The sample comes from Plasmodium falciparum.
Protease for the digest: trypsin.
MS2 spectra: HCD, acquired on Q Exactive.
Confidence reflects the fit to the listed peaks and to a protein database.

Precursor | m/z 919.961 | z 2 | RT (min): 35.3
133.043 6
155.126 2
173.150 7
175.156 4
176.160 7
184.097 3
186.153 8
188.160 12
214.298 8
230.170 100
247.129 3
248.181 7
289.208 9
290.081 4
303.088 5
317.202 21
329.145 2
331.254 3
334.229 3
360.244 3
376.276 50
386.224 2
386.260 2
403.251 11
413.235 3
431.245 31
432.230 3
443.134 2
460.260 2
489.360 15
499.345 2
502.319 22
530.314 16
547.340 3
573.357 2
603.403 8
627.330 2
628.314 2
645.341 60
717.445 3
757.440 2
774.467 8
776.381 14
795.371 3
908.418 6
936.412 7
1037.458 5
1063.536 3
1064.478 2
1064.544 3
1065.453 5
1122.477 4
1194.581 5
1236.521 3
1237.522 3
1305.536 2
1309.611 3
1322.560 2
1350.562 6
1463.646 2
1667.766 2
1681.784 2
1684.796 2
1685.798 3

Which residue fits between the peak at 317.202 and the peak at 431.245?
The step is 114.043; asparagine (N) has residue mass 114.043 and matches it.

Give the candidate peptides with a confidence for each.
(+229.16)-SNVDMC(+57.02)EGNNIK(+229.16), probability 0.99

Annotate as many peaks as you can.
133.043 = C(cam) immonium; 230.170 = cleaved tag; 289.208 = a1; 290.081 = C(+57.02)E internal; 317.202 = b1; 329.145 = NVD internal; 376.276 = y1; 403.251 = a2; 413.235 = b2-H2O; 431.245 = b2; 489.360 = y2; 502.319 = a3; 530.314 = b3; 603.403 = y3; 627.330 = b4-H2O; 628.314 = b4-NH3; 645.341 = b4; 717.445 = y4; 757.440 = y5-NH3; 774.467 = y5; 776.381 = b5; 908.418 = a6; 936.412 = b6; 1037.458 = a7; 1063.536 = y7; 1064.544 = y7 13C; 1065.453 = b7; 1122.477 = b8; 1194.581 = y8; 1236.521 = b9; 1237.522 = b9 13C; 1309.611 = y9; 1322.560 = a10; 1350.562 = b10; 1463.646 = b11

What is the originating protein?
non-specific serine/threonine protein kinase (PF3D7_0805700, C0H4R8), residues 116 to 127.

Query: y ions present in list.
y1, y2, y3, y4, y5, y7, y8 and y9.

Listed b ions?
b1, b2, b3, b4, b5, b6, b7, b8, b9, b10 and b11.

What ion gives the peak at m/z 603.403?
Peak m/z 603.403 -> y3: the last 3 residues (NIK), charge 1+.